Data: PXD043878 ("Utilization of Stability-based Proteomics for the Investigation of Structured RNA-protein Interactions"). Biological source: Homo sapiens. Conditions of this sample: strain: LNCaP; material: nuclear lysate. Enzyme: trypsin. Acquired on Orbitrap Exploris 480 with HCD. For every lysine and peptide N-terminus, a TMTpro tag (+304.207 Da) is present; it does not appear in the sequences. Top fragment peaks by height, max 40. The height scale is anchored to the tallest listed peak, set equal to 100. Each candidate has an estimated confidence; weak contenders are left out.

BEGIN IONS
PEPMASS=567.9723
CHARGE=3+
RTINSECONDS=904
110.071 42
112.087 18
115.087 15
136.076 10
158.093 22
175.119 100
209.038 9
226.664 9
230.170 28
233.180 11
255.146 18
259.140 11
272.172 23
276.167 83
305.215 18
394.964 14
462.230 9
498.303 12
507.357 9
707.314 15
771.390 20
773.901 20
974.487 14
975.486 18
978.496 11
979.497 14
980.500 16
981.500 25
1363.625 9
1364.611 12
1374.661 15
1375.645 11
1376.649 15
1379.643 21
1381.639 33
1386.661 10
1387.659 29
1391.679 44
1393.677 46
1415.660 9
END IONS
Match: EKEMNGETR
Reliability: almost certain, 99%
Modifications: only the fixed ones | Formula: C58[13C]14H122N16[15N]4O24S | Calculated monoisotopic mass: 1700.9013 Da | Explained intensity: 33% | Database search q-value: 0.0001 | Protein match: Nucleolar RNA helicase 2 (DDX21, Q9NR30) | Taxon: Homo sapiens | Order not fixed by the main ion series: E1-E3, M4-N5, G6-E7
Peaks accounted for:
175.12: y(1)
276.17: y(2)
158.09: y(1)-NH3
305.22: whole tag
112.09: immonium R-NH3
707.31: y(6)
498.30: b(3)++
259.14: y(2)-NH3
462.23: y(4)